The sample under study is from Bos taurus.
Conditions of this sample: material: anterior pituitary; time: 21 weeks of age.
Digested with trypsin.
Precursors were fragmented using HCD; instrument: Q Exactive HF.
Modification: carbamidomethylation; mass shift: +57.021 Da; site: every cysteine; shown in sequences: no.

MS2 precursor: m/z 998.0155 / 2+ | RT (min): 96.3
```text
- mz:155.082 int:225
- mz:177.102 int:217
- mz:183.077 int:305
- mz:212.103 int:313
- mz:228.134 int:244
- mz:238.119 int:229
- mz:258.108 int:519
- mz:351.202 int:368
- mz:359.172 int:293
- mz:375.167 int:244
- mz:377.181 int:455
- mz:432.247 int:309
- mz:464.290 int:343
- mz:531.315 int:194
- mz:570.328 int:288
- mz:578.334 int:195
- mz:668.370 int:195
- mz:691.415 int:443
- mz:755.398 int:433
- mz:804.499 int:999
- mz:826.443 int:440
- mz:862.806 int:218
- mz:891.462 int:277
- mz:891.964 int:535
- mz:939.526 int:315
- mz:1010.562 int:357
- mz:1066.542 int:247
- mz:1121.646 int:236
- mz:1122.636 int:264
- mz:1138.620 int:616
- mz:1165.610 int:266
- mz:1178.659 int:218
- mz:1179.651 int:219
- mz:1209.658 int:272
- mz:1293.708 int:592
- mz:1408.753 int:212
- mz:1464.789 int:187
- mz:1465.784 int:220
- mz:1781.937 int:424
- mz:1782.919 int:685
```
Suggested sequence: VTNLSDTVVGLESFIGSEK
ID confidence: weak
Measured neutral mass: 1994.016 Da
Ion assignments: y10 at 1066.542, y11 at 1165.610